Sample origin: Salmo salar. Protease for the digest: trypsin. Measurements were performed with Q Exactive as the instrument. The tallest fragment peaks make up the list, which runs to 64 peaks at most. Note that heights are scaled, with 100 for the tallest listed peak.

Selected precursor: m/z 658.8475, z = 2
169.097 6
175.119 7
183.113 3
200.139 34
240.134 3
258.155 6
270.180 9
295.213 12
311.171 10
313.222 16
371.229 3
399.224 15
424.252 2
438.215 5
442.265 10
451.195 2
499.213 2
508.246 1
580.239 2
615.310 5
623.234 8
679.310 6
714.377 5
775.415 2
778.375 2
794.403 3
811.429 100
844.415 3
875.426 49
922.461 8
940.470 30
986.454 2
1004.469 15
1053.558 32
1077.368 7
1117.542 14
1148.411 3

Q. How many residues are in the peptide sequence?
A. The peptide has 11 residues.

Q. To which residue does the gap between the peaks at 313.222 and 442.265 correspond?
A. Observed 129.043, residue mass 129.043, matched to glutamate (E).

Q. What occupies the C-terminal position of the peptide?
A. The residue is arginine (R).

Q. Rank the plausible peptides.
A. AKIEPVVEEM[+15.9949]R, near certain

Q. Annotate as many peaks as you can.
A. 175.119 [y1], 183.113 [b2-NH3], 200.139 [b2], 258.155 [y2-CH4SO], 295.213 [b3-H2O], 313.222 [b3], 371.229 [int KIE], 424.252 [b4-H2O], 438.215 [y7++], 442.265 [b4], 451.195 [y3], 580.239 [y4], 615.310 [y5-CH4SO], 679.310 [y5], 714.377 [y6-CH4SO], 778.375 [y6], 811.429 [y7-CH4SO], 875.426 [y7], 940.470 [y8-CH4SO], 986.454 [y8-H2O], 1004.469 [y8], 1053.558 [y9-CH4SO], 1117.542 [y9]

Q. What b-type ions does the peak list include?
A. b2, b3 and b4.

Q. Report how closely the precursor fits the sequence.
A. The m/z calculates to 658.8476, so the error is -0.1 ppm.

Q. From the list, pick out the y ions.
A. y1, y3, y4, y5, y6, y7, y8 and y9.

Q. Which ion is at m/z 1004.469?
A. m/z 1004.469: y8, the last 8 residues (EPVVEEMR), charge 1+.